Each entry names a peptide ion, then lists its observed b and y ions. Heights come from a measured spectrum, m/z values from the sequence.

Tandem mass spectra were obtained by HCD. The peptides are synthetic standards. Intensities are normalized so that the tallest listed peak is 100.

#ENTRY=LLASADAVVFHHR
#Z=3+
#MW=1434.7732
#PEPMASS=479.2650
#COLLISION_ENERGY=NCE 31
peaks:
• 175.119 — 27 y1
• 225.122 — 4 y3^2
• 227.175 — 46 b2
• 298.213 — 5 b3
• 298.656 — 3 y4^2
• 312.178 — 24 y2
• 348.190 — 9 y5^2
• 397.725 — 7 y6^2
• 433.243 — 22 y7^2
• 449.237 — 32 y3
• 490.757 — 14 y8^2
• 526.275 — 25 y9^2
• 569.791 — 39 y10^2
• 571.309 — 3 b6
• 596.305 — 73 y4
• 605.310 — 100 y11^2
• 661.852 — 22 y12^2
• 695.374 — 72 y5
• 794.442 — 28 y6
• 865.479 — 19 y7
• 980.506 — 17 y8
• 1051.543 — 9 y9
• 1138.575 — 5 y10

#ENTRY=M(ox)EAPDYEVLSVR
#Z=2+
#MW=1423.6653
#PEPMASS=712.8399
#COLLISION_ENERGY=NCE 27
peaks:
• 175.119 — 1 y1
• 274.187 — 1 y2
• 277.085 — 37 b2
• 348.122 — 50 b3
• 361.219 — 6 y3
• 474.303 — 5 y4
• 539.282 — 12 y9^2
• 560.202 — 1 b5
• 573.372 — 5 y5
• 574.801 — 11 y10^2
• 702.414 — 5 y6
• 723.265 — 1 b6
• 852.308 — 1 b7
• 865.478 — 9 y7
• 951.376 — 1 b8
• 980.505 — 5 y8
• 1064.460 — 1 b9
• 1077.557 — 100 y9
• 1148.595 — 19 y10
• 1277.637 — 2 y11

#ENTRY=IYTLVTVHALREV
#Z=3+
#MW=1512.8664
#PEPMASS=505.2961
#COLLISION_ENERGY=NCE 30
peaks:
• 118.086 — 9 y1
• 277.155 — 23 b2
• 362.709 — 26 y6^2
• 378.202 — 9 b3
• 403.230 — 9 y3
• 412.243 — 9 y7^2
• 462.767 — 31 y8^2
• 491.286 — 1 b4
• 512.301 — 50 y9^2
• 516.314 — 14 y4
• 568.843 — 28 y10^2
• 587.351 — 35 y5
• 619.367 — 100 y11^2
• 700.898 — 38 y12^2
• 724.410 — 63 y6
• 823.478 — 19 y7
• 924.526 — 46 y8
• 1023.595 — 22 y9
• 1136.679 — 3 y10

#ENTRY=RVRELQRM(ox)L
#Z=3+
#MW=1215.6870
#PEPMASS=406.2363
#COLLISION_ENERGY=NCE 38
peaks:
• 132.102 — 21 y1
• 206.643 — 41 b3^2
• 256.177 — 42 b2
• 271.164 — 53 b4^2
• 327.706 — 46 b5^2
• 391.735 — 100 b6^2
• 412.278 — 4 b3
• 469.786 — 9 b7^2
• 530.800 — 3 y8^2
• 563.297 — 5 y4
• 654.405 — 8 b5
• 782.463 — 11 b6

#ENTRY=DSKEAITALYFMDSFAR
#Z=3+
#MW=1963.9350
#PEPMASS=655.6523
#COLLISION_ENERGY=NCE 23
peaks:
• 175.119 — 7 y1
• 246.156 — 6 y2
• 363.666 — 6 y6^2
• 373.190 — 3 b7^2
• 393.224 — 8 y3
• 408.709 — 21 b8^2
• 437.200 — 24 y7^2
• 460.204 — 1 b4
• 465.251 — 36 b9^2
• 480.257 — 17 y4
• 518.732 — 24 y8^2
• 531.241 — 3 b5
• 546.782 — 28 b10^2
• 575.273 — 5 y9^2
• 595.283 — 58 y5
• 620.316 — 13 b11^2
• 644.325 — 13 b6
• 685.837 — 3 b12^2
• 726.324 — 82 y6
• 745.373 — 6 b7
• 786.866 — 1 b14^2
• 816.410 — 57 b8
• 873.392 — 100 y7
• 929.494 — 66 b9
• 1036.456 — 53 y8
• 1092.557 — 27 b10
• 1149.540 — 5 y9
• 1239.626 — 7 b11

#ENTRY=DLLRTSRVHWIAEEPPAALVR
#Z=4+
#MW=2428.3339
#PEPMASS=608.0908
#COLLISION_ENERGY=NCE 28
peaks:
• 175.119 — 11 y1
• 229.118 — 7 b2
• 274.187 — 3 y2
• 313.703 — 15 y6^2
• 362.229 — 95 y7^2
• 387.271 — 3 y3
• 422.235 — 3 b10^3
• 458.309 — 11 y4
• 483.609 — 7 b12^3
• 526.623 — 10 b13^3
• 539.809 — 9 b9^2
• 569.637 — 23 b14^3
• 601.988 — 26 b15^3
• 626.398 — 54 y6
• 632.849 — 11 b10^2
• 689.391 — 15 b11^2
• 723.451 — 18 y7
• 724.910 — 22 b12^2
• 789.431 — 29 b13^2
• 853.952 — 100 b14^2
• 902.479 — 4 b15^2

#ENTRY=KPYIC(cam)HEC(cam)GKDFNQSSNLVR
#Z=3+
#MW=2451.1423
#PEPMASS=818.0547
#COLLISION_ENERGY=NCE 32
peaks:
• 175.119 — 22 y1
• 226.155 — 26 b2
• 389.218 — 17 b3
• 588.346 — 24 y5
• 637.294 — 26 b10^2
• 675.378 — 55 y6
• 694.808 — 17 b11^2
• 799.392 — 25 b6
• 803.437 — 26 y7
• 825.364 — 18 b13^2
• 895.916 — 23 y15^2
• 917.480 — 35 y8
• 975.931 — 45 y16^2
• 976.425 — 54 b16^2
• 1033.446 — 28 b17^2
• 1064.548 — 46 y9
• 1114.005 — 22 y18^2
• 1162.531 — 100 y19^2
• 1179.575 — 64 y10

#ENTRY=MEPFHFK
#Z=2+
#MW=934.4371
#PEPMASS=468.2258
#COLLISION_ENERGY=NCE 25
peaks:
• 147.113 — 1 y1
• 261.090 — 42 b2
• 294.181 — 3 y2
• 338.184 — 43 y5^2
• 358.143 — 1 b3
• 402.706 — 1 y6^2
• 431.240 — 7 y3
• 578.309 — 4 y4
• 642.270 — 1 b5
• 675.361 — 100 y5
• 789.339 — 1 b6
• 804.404 — 7 y6